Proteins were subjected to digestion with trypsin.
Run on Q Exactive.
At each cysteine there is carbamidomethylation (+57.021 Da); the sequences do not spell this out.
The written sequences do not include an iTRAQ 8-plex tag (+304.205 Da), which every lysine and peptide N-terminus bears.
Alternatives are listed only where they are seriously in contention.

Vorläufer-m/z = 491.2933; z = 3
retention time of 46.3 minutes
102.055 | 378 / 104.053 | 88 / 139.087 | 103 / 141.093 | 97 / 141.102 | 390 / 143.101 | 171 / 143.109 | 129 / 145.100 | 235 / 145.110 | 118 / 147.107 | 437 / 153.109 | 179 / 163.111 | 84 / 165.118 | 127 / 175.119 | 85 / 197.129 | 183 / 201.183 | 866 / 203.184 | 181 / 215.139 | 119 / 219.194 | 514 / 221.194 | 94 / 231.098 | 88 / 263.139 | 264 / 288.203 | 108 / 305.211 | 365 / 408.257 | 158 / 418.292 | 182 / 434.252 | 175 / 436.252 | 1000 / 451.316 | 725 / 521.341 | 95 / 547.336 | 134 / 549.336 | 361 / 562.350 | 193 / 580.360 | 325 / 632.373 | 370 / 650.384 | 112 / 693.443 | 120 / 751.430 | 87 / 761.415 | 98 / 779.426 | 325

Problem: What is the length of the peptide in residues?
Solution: 7 residues.

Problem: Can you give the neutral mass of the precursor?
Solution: M = (m/z − 1.00728) × 3 = 1470.858 Da.

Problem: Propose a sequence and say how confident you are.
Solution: MLTELEK
Chance of being right: 0.99

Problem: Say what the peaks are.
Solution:
m/z 451.316: y1
m/z 580.360: y2
m/z 693.443: y3
m/z 436.252: b1
m/z 549.336: b2
m/z 650.384: b3
m/z 779.426: b4
m/z 562.350: y2-H2O
m/z 632.373: b3-H2O
m/z 761.415: b4-H2O
m/z 408.257: a1
m/z 521.341: a2
m/z 751.430: a4
m/z 197.129: internal-LT-H2O
m/z 215.139: internal-LT
m/z 231.098: internal-TE
m/z 102.055: E immonium
m/z 104.053: M immonium
m/z 305.211: whole tag

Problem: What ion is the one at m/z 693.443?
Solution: The annotation at m/z 693.443 is y3, which stands for the last 3 residues (LEK), charge 1+.

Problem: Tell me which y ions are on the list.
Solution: y1, y2 and y3.

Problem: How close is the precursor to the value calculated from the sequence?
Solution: Computed m/z 491.2932, giving +0.2 ppm error.